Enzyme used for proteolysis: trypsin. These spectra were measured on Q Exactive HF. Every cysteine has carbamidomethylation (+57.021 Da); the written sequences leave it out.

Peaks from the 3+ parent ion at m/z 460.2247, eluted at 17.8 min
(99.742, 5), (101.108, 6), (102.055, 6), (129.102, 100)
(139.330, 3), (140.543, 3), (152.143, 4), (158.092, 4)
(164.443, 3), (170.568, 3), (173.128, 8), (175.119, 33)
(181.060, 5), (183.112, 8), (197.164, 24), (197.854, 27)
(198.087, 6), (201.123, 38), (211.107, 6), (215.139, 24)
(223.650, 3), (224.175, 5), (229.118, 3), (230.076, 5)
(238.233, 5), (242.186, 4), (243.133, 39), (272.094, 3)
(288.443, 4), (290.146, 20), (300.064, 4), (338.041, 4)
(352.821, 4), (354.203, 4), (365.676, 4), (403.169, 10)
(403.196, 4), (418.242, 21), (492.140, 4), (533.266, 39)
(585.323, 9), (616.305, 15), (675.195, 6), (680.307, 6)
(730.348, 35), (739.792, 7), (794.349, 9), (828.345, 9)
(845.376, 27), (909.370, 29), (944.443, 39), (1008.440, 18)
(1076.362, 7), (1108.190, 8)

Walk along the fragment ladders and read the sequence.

Precursor m/z 460.2247 at 3+ works out to 1377.652 Da neutral mass.

The y-ion series, read from the C-terminus, with a start of 19.018 (water plus a proton):
y1 175.119: +156.101 = R
y2 290.146: +115.027 = D
y3 418.242: +128.096 = K
y4 533.266: +115.024 = D
y5 680.307: +147.041 = M(+15.99)
y6 794.349: +114.042 = N
y7 909.370: +115.021 = D
y8 1008.440: +99.070 = V
Taking the last y ion from MH+ leaves 370.22 = a gap, left open

For the b series, read from the N-terminus and start from a proton (1.007):
b2 242.186: +241.179 = a gap that could be K + L/I
b? 585.323: +343.137 = a gap, left open

The complement of y 1008.440 lies 129.04 from b 242.186: E

Reading, N- to C-terminus: {241.179}EVDNM(ox)DKDR (unresolved stretches are given as masses).

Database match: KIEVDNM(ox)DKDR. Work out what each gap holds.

241.179: KI, 241.179 by calculation
Whole peptide: calculated 1377.656 Da, measured 1377.652.

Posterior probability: 99%
Fragment annotation: a1+ (101.108), imm(E) (102.055), y1-NH3+ (158.092), y1+ (175.119), b2-H2O+ (224.175), b2+ (242.186), y2+ (290.146), b3-NH3+ (354.203), y3+ (418.242), DNM(ox)D internal (492.140), y4+ (533.266), b5+ (585.323), y5-CH4SO+ (616.305), y5+ (680.307), y6-CH4SO+ (730.348), y6+ (794.349), y7-CH4SO+ (845.376), y7+ (909.370), y8-CH4SO+ (944.443), y8+ (1008.440)